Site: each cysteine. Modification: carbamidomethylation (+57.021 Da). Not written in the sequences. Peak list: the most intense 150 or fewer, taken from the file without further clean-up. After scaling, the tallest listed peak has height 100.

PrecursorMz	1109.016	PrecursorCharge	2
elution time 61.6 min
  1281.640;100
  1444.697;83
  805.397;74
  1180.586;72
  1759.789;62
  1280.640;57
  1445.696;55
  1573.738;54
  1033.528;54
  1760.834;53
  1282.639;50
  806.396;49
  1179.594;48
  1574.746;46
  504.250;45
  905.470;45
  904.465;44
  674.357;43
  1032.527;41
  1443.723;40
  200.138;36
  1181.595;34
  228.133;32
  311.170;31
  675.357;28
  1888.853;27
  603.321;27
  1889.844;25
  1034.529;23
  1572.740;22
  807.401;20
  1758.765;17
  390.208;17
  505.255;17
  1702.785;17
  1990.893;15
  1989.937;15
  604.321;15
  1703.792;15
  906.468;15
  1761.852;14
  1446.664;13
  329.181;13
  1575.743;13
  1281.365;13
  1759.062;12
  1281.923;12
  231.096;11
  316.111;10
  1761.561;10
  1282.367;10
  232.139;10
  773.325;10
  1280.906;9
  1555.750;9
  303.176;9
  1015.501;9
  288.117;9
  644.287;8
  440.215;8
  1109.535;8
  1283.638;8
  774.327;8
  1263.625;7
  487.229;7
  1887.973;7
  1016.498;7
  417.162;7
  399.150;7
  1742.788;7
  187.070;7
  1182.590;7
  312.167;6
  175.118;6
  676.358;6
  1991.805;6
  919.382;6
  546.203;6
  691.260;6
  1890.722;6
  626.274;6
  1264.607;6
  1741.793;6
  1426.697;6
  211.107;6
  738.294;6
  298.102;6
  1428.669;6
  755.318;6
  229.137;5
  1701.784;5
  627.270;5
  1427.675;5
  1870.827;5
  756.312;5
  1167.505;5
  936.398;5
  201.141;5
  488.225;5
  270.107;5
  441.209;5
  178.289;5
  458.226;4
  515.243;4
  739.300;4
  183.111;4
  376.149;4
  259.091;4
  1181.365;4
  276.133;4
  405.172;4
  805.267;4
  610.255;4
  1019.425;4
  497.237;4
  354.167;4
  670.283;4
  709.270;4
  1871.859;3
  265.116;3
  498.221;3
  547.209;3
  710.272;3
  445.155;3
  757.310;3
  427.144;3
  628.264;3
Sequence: NLTEGEEYTFQVMAVNSAGR selected as M+1, probability 55%; else NLTEGEEYTFQ(+0.98)VMAVNSAGR, probability 5%; else anything else, probability 40%
Either deamidation, or the instrument picked a heavier isotope.
Peak labels under the best match:
175.118	y1+
187.070	internal-EG
200.138	a2+
201.141	a2+ 13C
211.107	b2-NH3+
228.133	b2+
229.137	b2+ 13C
231.096	internal-TE
232.139	y2+
259.091	internal-EE
265.116	internal-YT
270.107	internal-TEG-H2O
276.133	internal-FQ
288.117	internal-TEG
298.102	internal-EGE-H2O
303.176	y3+
311.170	b3-H2O+
316.111	internal-EGE
329.181	b3+
390.208	y4+
417.162	internal-TEGE
440.215	b4-H2O+
445.155	internal-EGEE
458.226	b4+
487.229	y5-NH3+
497.237	b5-H2O+
498.221	b5-NH3+
504.250	y5+
505.255	y5+ 13C
515.243	b5+
603.321	y6+
604.321	y6+ 13C
626.274	b6-H2O+
627.270	b6-NH3+
644.287	b6+
674.357	y7+
675.357	y7+ 13C
676.358	y7+ 13C2
755.318	b7-H2O+
756.312	b7-NH3+
757.310	b7-NH3+ 13C
773.325	b7+
774.327	b7+ 13C
805.397	y8+
806.396	y8+ 13C
807.401	y8+ 13C2
904.465	y9+
905.470	y9+ 13C
906.468	y9+ 13C2
936.398	b8+
1015.501	y10-NH3+
1016.498	y10-NH3+ 13C
1019.425	b9-H2O+
1032.527	y10+
1033.528	y10+ 13C
1034.529	y10+ 13C2
1179.594	y11+
1180.586	y11+ 13C
1181.595	y11+ 13C2
1182.590	y11+ 13C3
1263.625	y12-NH3+
1280.640	y12+
1281.640	y12+ 13C
1282.639	y12+ 13C2
1283.638	y12+ 13C3
1572.740	y14+
1573.738	y14+ 13C
1574.746	y14+ 13C2
1575.743	y14+ 13C3
1701.784	y15+
1702.785	y15+ 13C
1703.792	y15+ 13C2
1741.793	y16-NH3+
1742.788	y16-NH3+ 13C
1870.827	y17-NH3+

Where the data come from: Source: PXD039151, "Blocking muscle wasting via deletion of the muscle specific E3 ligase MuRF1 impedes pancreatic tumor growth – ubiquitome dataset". Sample source (organism): Mus musculus. Tibialis anterior muscles pooled per group (3-6 mice), proteins extracted and trypsin digested, diGly (K-ε-GG) peptides enriched with the PTMScan Ubiquitin Remnant Motif kit, LC-MS/MS on Orbitrap Fusion Lumos. Sample conditions: material: tibialis anterior muscle (pooled); extract: diGly (K-ε-GG) ubiquitin remnant peptide enrichment. enzyme=trypsin. These are HCD spectra acquired on Orbitrap Fusion Lumos.